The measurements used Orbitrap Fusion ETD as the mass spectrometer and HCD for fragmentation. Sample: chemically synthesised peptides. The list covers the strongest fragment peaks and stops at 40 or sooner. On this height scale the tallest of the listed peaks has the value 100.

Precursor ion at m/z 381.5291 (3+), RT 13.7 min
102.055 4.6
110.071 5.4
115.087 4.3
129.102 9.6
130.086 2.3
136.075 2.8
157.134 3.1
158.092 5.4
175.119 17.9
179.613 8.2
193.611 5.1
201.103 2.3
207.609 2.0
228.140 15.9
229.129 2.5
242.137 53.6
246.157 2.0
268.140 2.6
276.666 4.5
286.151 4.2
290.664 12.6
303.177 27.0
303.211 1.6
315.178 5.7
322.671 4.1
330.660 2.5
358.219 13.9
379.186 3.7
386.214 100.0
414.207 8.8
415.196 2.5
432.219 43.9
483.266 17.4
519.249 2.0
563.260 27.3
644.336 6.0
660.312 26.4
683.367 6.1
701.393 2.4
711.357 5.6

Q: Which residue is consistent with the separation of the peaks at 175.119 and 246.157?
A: The gap is 71.038, which matches alanine (A), residue mass 71.037.

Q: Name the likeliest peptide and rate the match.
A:
1) ARSAPPMEGAR 99%

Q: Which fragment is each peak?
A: {"y1": 175.119, "y2": 246.157, "y3": 303.177, "y4": 432.219, "y5": 563.260, "y6": 660.312, "y6(2+)": 330.660, "y7(2+)": 379.186, "b3": 315.178, "b3(2+)": 158.092, "b4": 386.214, "b4(2+)": 193.611, "b5": 483.266, "b5(2+)": 242.137, "b6(2+)": 290.664, "b7": 711.357, "y2-17": 229.129, "y3-17": 286.151, "y4-18": 414.207, "y4-17": 415.196, "y4-18(2+)": 207.609, "a4": 358.219, "a7": 683.367, "imm. E": 102.055}

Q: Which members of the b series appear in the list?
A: b3, b4, b5, b6 and b7.

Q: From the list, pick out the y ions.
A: y1, y2, y3, y4, y5, y6 and y7.